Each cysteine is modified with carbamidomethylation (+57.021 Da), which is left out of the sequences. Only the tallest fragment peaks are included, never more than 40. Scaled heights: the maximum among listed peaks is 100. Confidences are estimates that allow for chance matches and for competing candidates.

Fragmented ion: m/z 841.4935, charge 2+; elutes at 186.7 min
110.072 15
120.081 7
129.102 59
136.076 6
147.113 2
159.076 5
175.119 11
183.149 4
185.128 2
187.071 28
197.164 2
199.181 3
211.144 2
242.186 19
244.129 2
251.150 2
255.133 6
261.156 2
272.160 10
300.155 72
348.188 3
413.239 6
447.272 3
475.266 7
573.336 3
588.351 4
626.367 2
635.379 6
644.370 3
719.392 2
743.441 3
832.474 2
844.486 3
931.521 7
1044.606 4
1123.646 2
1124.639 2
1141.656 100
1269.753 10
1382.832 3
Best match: DALLKPLSTVAGIVER - 99%
Elemental formula: C75H132N20O23 | Monoisotopic mass: 1680.9774 Da | Backbone bonds with an ion: 11 of 15 | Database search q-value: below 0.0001 | Protein: Beta sliding clamp (dnaN, A0ABR4RHB0) | Order taken from the database: D1-A2, G12-E15
Matched peaks:
110.072 15 none
120.081 7 none
129.102 59 none
136.076 6 none
147.113 2 none
159.076 5 a2
175.119 11 y1
183.149 4 int(PL-CO)
185.128 2 int(AL)
187.071 28 b2
197.164 2 none
199.181 3 none
211.144 2 int(PL)
242.186 19 int(LK)
244.129 2 none
251.150 2 none
255.133 6 none
261.156 2 none
272.160 10 a3
300.155 72 b3
348.188 3 none
413.239 6 b4
447.272 3 none
475.266 7 none
573.336 3 y5
588.351 4 none
626.367 2 y6-H2O
635.379 6 y12 2+
644.370 3 y6
719.392 2 none
743.441 3 y7
832.474 2 none
844.486 3 y8
931.521 7 y9
1044.606 4 y10
1123.646 2 y11-H2O
1124.639 2 y11-NH3
1141.656 100 y11
1269.753 10 y12
1382.832 3 y13

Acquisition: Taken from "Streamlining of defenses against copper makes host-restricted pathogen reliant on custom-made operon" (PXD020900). The sample was obtained from Bordetella bronchiseptica. Sample details: material: cells; medium: Stainer-Scholte medium. The proteins had been digested by trypsin. Source instrument: Q Exactive.